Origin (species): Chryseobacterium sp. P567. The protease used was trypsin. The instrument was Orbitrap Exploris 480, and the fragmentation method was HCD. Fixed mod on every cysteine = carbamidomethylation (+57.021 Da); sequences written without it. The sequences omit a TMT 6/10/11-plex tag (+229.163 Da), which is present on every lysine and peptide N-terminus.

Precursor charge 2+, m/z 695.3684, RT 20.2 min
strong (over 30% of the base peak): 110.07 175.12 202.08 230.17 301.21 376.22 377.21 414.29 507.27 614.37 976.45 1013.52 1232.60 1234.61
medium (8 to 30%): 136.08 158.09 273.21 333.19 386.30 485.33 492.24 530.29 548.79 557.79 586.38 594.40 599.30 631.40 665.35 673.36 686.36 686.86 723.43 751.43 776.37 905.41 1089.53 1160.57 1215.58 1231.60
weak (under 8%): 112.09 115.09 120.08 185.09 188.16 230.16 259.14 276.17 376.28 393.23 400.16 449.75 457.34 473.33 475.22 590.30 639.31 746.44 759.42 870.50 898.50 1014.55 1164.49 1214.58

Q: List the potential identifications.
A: AIAEHFDTTR
Est. probability: 99%

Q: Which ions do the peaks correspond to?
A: y3 (377.21), cleaved tag (230.17), b4 (614.37), b1 (301.21), b7++ (507.27), b7 (1013.52), y1 (175.12), y8 (976.45), b2 (414.29), immonium H (110.07), b5++ (376.22), y6 (776.37), y9 (1089.53), b5 (751.43), a1 (273.21), b3 (485.33), b8-H2O++ (548.79), y7 (905.41), precursor-NH3++ (686.86), y4 (492.24), a5 (723.43), precursor-H2O++ (686.36), a2 (386.30), y1-NH3 (158.09), b8++ (557.79), a4 (586.38), b9-H2O++ (599.30), y5 (639.31), a3 (457.34), immonium F (120.08), b6++ (449.75), immonium R-NH3 (112.09), y2 (276.17), y2-NH3 (259.14), y4-NH3 (475.22), b6 (898.50), HFD internal (400.16), a6 (870.50)

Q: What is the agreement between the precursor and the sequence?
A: m/z calculated: 695.3698. Resulting error: -2.1 ppm.

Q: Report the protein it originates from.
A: ArsR family transcriptional regulator (EU348_05350, A0A411DJV1, Chryseobacterium indologenes), residues 30 to 39.